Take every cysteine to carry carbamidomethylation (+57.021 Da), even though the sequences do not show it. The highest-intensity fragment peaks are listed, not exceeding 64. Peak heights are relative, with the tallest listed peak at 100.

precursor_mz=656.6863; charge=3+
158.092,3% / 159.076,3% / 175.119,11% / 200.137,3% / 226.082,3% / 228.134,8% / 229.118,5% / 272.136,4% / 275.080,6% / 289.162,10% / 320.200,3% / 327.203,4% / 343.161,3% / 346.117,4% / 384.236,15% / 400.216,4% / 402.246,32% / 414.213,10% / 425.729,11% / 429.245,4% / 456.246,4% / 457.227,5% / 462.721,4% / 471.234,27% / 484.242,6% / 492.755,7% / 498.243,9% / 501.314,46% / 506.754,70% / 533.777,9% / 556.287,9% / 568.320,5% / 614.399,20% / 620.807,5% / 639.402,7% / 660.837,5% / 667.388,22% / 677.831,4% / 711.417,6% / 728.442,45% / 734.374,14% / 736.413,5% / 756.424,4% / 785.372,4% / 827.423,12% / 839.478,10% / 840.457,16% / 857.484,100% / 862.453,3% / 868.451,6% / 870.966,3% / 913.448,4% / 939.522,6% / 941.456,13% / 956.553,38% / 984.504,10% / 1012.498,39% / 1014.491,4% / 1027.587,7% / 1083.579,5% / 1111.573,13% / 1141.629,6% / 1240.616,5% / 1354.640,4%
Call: VQRPSVCNAVENLVINR
Assignment confidence: 0.99
Molecular formula: C82H142N28O26S; Error: -0.0 ppm; Matched intensity: 86%; Source protein: Gamma-glutamyl phosphate reductase (proA, O67166); Residues: 249-265; Precursor neutral mass: 1967.037 Da; Stretches of unproven order: V1-Q2, P4-S5
Peak identities:
158.092  y1-NH3+
175.119  y1+
200.137  a2+
228.134  b2+
229.118  internal VE
272.136  y2-NH3+
275.080  internal CN
289.162  y2+
327.203  internal NLV
343.161  internal VEN
346.117  internal CNA
384.236  b3+
402.246  y3+
414.213  b7++
429.245  y7++
456.246  internal VENL
462.721  b8-NH3++
471.234  b8++
498.243  b9-NH3++
501.314  y4+
506.754  b9++
556.287  b10++
568.320  b5+
614.399  y5+
620.807  b11++
667.388  b6+
677.831  b12++
711.417  y6-NH3+
728.442  y6+
734.374  b13++
827.423  b7+
839.478  y7-H2O+
857.484  y7+
862.453  y15-NH3++
870.966  y15++
939.522  y8-NH3+
941.456  b8+
956.553  y8+
984.504  a9+
1012.498  b9+
1027.587  y9+
1083.579  a10+
1111.573  b10+
1141.629  y10+
1240.616  b11+

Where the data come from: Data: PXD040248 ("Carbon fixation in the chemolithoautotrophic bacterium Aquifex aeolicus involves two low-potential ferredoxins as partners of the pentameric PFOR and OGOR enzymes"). The sample under study is from Aquifex aeolicus. Experimental condition: strain: VF5; material: cells; medium: SME mineral medium with H2/CO2 and thiosulfate; time: late exponential phase; extract: soluble fraction. The digestion used trypsin. MS/MS on Q Exactive, fragmentation by HCD.